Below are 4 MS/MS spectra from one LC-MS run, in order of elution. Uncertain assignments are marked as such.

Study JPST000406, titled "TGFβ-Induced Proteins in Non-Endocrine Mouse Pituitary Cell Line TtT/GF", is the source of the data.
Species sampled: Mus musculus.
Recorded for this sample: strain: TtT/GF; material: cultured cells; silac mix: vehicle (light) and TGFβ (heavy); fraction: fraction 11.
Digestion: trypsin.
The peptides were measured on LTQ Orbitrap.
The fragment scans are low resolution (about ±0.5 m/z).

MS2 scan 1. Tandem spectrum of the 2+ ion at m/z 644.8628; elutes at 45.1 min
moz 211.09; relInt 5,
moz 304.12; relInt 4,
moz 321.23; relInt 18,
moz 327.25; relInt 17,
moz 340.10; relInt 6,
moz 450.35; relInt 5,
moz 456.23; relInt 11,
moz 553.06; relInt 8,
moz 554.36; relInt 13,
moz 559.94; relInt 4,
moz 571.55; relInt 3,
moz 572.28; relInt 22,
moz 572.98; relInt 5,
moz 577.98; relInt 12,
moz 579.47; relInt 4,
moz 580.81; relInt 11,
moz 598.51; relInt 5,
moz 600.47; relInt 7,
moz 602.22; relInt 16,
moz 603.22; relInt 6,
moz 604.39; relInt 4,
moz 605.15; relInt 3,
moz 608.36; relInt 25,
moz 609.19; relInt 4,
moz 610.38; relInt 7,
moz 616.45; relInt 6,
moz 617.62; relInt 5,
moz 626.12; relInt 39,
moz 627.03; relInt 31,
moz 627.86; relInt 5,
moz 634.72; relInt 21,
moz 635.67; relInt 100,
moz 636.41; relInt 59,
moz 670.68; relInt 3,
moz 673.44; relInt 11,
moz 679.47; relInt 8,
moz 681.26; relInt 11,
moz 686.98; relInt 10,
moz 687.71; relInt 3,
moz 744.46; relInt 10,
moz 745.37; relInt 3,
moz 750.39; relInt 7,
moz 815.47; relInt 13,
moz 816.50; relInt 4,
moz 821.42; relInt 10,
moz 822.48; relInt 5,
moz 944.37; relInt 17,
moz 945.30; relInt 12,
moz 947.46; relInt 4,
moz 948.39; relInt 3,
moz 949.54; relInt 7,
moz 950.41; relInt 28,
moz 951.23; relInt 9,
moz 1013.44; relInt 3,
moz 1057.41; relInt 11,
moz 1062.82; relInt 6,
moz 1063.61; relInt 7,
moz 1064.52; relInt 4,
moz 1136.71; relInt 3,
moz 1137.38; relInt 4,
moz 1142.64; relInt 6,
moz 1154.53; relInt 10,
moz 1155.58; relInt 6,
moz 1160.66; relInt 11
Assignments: no assignments
Shortlist: unidentified

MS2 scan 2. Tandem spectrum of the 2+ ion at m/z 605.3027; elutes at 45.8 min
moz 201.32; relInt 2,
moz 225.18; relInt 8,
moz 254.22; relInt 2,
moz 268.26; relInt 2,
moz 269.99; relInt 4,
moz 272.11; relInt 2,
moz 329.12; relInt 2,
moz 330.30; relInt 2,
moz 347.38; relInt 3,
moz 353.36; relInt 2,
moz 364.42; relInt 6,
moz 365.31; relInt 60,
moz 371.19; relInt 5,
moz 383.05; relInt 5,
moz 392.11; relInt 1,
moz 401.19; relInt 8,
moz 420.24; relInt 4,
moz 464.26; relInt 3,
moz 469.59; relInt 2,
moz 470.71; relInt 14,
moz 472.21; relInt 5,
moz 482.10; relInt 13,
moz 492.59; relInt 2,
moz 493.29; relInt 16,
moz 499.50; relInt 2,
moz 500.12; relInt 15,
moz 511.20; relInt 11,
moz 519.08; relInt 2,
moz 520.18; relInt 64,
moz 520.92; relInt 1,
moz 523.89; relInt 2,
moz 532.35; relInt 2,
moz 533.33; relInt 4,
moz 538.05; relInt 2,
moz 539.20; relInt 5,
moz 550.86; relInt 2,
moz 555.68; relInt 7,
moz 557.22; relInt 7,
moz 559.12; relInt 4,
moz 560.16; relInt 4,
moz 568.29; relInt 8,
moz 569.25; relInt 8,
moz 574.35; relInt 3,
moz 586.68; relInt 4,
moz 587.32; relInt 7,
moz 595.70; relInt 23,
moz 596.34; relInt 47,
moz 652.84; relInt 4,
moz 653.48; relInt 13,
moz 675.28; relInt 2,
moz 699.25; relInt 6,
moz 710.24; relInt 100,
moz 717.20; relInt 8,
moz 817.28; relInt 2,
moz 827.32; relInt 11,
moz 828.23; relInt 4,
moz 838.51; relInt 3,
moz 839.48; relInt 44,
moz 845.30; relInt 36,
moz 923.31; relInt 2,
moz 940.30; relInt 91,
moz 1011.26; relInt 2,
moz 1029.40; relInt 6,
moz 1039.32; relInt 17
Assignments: [(365.31, "y3"), (493.29, "y4"), (653.48, "y5"), (710.24, "y6"), (839.48, "y7"), (420.24, "y7++"), (940.30, "y8"), (470.71, "y8++"), (1039.32, "y9"), (520.18, "y9++"), (555.68, "y10++"), (269.99, "b3"), (371.19, "b4"), (500.12, "b5"), (557.22, "b6"), (717.20, "b7"), (845.30, "b8"), (1029.40, "b10"), (511.20, "y9-H2O++"), (482.10, "b5-H2O"), (539.20, "b6-H2O"), (699.25, "b7-H2O"), (827.32, "b8-H2O"), (1011.26, "b10-H2O"), (472.21, "a5"), (596.34, "parent-H2O++")]
Shortlist:
- VAVTEGC(cam)QPSR(+6), 99%
Calculated monoisotopic mass: 1208.5915 Da
Mass error: -0.5 ppm
Intensity explained: 81%
Taxon: Mus musculus

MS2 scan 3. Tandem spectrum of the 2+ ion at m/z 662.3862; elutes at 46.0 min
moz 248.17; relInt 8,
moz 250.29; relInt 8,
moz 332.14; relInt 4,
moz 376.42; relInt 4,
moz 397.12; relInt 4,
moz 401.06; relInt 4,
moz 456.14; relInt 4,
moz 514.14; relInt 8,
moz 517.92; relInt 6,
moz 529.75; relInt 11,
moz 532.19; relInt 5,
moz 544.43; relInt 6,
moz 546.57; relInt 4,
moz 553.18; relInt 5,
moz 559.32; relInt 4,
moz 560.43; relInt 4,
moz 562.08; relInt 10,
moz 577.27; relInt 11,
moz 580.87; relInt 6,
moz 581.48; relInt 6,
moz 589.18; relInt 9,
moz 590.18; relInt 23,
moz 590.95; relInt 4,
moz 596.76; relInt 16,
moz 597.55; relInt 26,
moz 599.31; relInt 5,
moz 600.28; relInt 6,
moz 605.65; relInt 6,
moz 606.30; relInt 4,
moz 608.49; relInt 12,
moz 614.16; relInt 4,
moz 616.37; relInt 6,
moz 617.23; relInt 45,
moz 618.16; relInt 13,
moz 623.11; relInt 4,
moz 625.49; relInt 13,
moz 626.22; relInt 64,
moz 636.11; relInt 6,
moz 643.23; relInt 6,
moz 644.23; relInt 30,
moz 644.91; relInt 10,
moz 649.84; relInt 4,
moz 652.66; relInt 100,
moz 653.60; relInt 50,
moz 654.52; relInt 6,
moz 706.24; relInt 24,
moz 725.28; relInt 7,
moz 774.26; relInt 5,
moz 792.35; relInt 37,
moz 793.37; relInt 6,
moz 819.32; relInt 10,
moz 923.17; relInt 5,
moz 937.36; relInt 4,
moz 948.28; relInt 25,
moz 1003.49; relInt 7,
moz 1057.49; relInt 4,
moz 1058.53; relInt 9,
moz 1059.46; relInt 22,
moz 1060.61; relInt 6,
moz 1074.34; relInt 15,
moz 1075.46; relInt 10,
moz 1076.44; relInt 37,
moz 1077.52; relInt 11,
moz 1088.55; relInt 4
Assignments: [(577.27, "y5"), (706.24, "y6"), (819.32, "y7"), (948.28, "y8"), (1076.44, "y9"), (248.17, "b2"), (1003.49, "b8"), (1074.34, "b9"), (1058.53, "y9-H2O"), (1059.46, "y9-NH3"), (596.76, "y10-H2O++"), (600.28, "b5-H2O"), (1057.49, "b9-NH3"), (590.18, "a5"), (1060.61, "y9-NH3 M+1"), (1075.46, "b9 M+1"), (1077.52, "y9 M+1")]
Shortlist:
- LK(+6)QEIEQQAPK(+6), 99%
Calculated monoisotopic mass: 1322.7597 Da
Mass error: -1.4 ppm
Intensity explained: 29%
Taxon: Mus musculus

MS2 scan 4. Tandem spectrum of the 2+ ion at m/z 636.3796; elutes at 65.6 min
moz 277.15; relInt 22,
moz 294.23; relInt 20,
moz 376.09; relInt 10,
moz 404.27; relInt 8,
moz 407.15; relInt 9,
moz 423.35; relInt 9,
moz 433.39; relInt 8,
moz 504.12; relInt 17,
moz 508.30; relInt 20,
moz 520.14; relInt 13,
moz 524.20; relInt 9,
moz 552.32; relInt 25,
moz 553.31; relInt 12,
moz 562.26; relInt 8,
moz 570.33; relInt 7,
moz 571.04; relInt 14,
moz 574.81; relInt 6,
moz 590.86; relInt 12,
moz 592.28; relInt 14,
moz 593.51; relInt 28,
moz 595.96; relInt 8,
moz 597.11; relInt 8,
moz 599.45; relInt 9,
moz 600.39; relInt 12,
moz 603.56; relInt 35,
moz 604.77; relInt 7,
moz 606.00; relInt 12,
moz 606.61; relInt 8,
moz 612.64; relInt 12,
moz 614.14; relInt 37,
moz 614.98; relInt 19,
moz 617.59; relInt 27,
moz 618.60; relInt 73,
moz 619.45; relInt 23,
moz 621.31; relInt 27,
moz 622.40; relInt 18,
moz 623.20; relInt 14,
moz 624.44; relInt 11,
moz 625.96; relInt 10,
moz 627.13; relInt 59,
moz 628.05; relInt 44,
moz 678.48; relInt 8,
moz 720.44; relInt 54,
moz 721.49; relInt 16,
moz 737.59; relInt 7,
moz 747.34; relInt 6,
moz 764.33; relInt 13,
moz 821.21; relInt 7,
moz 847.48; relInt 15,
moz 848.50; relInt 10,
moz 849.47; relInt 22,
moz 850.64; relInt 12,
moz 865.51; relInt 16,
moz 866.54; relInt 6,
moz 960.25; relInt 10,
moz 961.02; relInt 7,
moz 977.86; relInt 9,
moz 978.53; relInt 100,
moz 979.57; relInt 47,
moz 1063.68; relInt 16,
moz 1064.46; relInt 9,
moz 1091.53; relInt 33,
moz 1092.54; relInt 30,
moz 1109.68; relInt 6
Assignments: [(407.15, "y3"), (508.30, "y4"), (621.31, "y5"), (720.44, "y6"), (849.47, "y7"), (978.53, "y8"), (571.04, "y9++"), (552.32, "b4"), (764.33, "b6"), (865.51, "b7"), (433.39, "b7++"), (1091.53, "b9"), (747.34, "b6-NH3"), (847.48, "b7-H2O"), (524.20, "a4"), (277.15, "y2-NH3 or b2-NH3"), (294.23, "y2 or b2"), (627.13, "parent-H2O++"), (553.31, "b4 M+1"), (721.49, "y6 M+1"), (848.50, "b7-H2O M+1"), (850.64, "y7 M+1"), (866.54, "b7 M+1"), (979.57, "y8 M+1")]
Shortlist:
- MR(+6)EEVITLIR(+6), 99%
Calculated monoisotopic mass: 1270.7470 Da
Mass error: -1.8 ppm
Intensity explained: 48%
Taxon: Mus musculus